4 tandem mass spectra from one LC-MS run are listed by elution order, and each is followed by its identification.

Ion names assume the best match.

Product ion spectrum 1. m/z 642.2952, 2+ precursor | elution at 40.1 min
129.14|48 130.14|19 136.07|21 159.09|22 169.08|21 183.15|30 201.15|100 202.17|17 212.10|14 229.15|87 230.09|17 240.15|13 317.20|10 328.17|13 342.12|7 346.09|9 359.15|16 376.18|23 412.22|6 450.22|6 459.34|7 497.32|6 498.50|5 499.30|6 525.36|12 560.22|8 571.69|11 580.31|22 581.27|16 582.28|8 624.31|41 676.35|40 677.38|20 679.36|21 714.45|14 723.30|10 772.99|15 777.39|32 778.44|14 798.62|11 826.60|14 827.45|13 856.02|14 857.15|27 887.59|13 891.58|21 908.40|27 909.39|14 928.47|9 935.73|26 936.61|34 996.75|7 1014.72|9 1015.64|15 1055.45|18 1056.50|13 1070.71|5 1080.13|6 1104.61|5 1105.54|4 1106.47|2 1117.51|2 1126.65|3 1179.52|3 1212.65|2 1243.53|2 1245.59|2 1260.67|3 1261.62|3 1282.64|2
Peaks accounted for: 450.22 is y3; 676.35 is y5; 777.39 is y6; 908.40 is y7; 1055.45 is y8; 229.15 is b2; 376.18 is b3; 212.10 is b2-NH3; 359.15 is b3-NH3; 201.15 is a2; 677.38 is y5 13C; 778.44 is y6 13C; 909.39 is y7 13C; 1056.50 is y8 13C
Putative peptide: NNFMTPEQFR
Match probability: 0.85
Elemental formula: C56H82N16O17S; Error: -0.5 ppm; Explained intensity: 37%

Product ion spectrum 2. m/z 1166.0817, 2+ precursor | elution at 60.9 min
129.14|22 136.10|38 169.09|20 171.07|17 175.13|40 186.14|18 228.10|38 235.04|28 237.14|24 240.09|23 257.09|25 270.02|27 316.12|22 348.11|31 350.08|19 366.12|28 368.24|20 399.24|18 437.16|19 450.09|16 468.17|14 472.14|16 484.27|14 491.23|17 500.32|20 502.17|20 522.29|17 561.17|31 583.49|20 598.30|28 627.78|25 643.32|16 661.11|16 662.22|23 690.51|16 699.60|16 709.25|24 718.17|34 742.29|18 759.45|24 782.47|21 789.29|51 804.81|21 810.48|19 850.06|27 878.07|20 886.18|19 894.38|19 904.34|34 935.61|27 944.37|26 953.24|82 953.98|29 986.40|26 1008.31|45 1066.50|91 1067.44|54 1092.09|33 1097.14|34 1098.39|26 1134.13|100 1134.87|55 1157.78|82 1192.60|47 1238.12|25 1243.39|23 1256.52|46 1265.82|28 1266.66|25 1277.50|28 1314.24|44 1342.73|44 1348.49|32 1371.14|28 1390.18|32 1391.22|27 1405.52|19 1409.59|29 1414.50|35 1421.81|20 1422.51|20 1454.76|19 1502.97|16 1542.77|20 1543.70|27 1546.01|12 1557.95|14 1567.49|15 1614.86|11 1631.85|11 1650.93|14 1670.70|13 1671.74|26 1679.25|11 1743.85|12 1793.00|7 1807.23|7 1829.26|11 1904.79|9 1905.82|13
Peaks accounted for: 175.13 is y1; 709.25 is y6; 1066.50 is y9; 1342.73 is y11; 1542.77 is y13; 1670.70 is y15; 904.34 is y16²⁺; 1904.79 is y17; 953.24 is y17²⁺; 228.10 is b2; 661.11 is b6; 718.17 is b7; 789.29 is b8; 1265.82 is b12; 1793.00 is b17; 522.29 is y4-NH3; 643.32 is b6-H2O; 399.24 is a4; 136.10 is immonium Y; 1067.44 is y9 13C; 1266.66 is b12 13C; 1905.82 is y17 13C
Putative peptide: LNAQPHGASLYLPMEGLNSYR
Match probability: 0.99
Elemental formula: C103H159N29O31S; Error: +0.5 ppm; Explained intensity: 27%

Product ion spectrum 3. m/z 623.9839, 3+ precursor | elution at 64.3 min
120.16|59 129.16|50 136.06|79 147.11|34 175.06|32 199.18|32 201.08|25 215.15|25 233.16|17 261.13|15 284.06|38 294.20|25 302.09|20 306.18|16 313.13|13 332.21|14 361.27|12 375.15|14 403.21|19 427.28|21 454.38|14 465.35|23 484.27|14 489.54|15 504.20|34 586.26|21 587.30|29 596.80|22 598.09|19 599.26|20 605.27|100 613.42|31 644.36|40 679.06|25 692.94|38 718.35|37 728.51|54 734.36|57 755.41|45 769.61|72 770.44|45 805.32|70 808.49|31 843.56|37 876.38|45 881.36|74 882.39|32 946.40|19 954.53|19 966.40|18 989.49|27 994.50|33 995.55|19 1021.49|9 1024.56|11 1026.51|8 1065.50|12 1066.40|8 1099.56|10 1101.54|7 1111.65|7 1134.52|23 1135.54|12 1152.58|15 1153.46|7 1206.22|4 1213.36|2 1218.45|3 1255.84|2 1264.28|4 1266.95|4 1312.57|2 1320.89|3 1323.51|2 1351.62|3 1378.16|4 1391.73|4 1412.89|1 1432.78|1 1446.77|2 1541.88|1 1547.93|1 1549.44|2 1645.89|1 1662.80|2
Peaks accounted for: 175.06 is y1; 375.15 is y3; 504.20 is y4; 605.27 is y5; 718.35 is y6; 805.32 is y7; 403.21 is y7²⁺; 876.38 is y8; 989.49 is y9; 734.36 is b6; 881.36 is b7; 994.50 is b8; 1065.50 is b9; 1152.58 is b10; 587.30 is y5-H2O; 1134.52 is b10-H2O; 120.16 is immonium F; 882.39 is b7 13C; 995.55 is b8 13C; 1066.40 is b9 13C; 1135.54 is b10-H2O 13C; 1153.46 is b10 13C
Putative peptide: VFERDSFLASLTEAER
Match probability: 0.98
Elemental formula: C82H128N22O28; Error: +1.6 ppm; Explained intensity: 40%

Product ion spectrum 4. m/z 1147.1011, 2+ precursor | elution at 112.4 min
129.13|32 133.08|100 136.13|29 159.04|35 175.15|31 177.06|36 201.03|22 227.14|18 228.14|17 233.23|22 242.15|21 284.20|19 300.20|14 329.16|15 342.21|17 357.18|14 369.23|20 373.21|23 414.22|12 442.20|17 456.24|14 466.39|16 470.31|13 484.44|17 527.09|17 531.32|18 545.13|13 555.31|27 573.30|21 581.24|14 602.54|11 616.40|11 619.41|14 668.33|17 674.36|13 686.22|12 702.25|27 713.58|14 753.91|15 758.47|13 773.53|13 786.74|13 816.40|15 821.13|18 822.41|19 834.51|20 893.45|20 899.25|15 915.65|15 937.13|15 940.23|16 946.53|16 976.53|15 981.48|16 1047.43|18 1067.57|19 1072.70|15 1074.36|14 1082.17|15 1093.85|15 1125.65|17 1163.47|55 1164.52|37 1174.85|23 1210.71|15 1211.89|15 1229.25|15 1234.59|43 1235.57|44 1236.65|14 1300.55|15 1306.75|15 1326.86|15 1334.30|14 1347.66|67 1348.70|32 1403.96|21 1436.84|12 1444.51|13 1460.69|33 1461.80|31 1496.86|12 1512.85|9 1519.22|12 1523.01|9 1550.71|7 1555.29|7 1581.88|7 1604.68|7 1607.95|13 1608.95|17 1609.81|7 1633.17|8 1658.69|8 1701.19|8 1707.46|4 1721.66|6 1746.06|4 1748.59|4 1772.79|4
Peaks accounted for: 175.15 is y1; 466.39 is y4; 822.41 is y7; 893.45 is y8; 1163.47 is y11; 1234.59 is y12; 1347.66 is y13; 674.36 is y13²⁺; 1460.69 is y14; 1607.95 is y15; 201.03 is b2; 573.30 is b5; 686.22 is b6; 946.53 is b8; 369.23 is b3-H2O; 555.31 is b5-H2O; 668.33 is b6-H2O; 159.04 is immonium W; 1164.52 is y11 13C; 1348.70 is y13 13C; 1461.80 is y14 13C
Putative peptide: ISWADLFILAGNVALENSGFR
Match probability: 0.99
Elemental formula: C106H161N27O30; Error: -1.1 ppm; Explained intensity: 31%

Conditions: Proteolysis: trypsin. Run on Orbitrap Fusion, fragmented with HCD. Fragment tolerance: 0.5 m/z.